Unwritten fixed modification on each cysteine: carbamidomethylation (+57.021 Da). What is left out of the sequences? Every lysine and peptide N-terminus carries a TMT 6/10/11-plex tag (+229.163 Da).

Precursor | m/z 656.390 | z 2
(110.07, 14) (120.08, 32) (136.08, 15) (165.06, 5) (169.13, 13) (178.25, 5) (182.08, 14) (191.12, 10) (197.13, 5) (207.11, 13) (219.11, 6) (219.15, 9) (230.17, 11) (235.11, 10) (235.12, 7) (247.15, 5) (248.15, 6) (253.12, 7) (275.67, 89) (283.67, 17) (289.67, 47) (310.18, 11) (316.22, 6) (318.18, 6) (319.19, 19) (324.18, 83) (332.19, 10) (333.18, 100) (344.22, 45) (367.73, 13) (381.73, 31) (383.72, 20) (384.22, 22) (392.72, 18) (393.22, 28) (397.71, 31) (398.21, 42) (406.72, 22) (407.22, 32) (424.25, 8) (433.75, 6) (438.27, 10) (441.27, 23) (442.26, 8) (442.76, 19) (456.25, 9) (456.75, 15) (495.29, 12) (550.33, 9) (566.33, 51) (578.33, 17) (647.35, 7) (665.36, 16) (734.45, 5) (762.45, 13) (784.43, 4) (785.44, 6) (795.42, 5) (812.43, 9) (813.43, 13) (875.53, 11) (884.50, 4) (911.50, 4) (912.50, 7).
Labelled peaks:
  424.25 b2 +GH
  495.29 b3 +A
  566.33 b4 +A
  332.19 b5++ +P
  762.45 b6 +V
  381.73 b6++
  875.53 b7 +L
  438.27 b7++
  734.45 a6
  110.07 imm(H)
  136.08 imm(Y)
  230.17 tag ion
Assignment: GHAAPVLYAAL
ID confidence: 98%
Cleavages seen: 6 of 10; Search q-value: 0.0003; Protein: Transketolase domain protein (Dhaf_4745, B8FYY8); Protein positions: 68-78; Organism: Desulfitobacterium hafniense; Precursor neutral mass: 1310.765 Da

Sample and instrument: The sample is from Desulfitobacterium hafniense DCB-2. Sample details: strain: DCB-2; material: cells; extract: OFF-Gel peptide fraction; fraction: 09. Digestion: trypsin. The peptide ions were fragmented by HCD; the mass spectrometer was Orbitrap Fusion Lumos.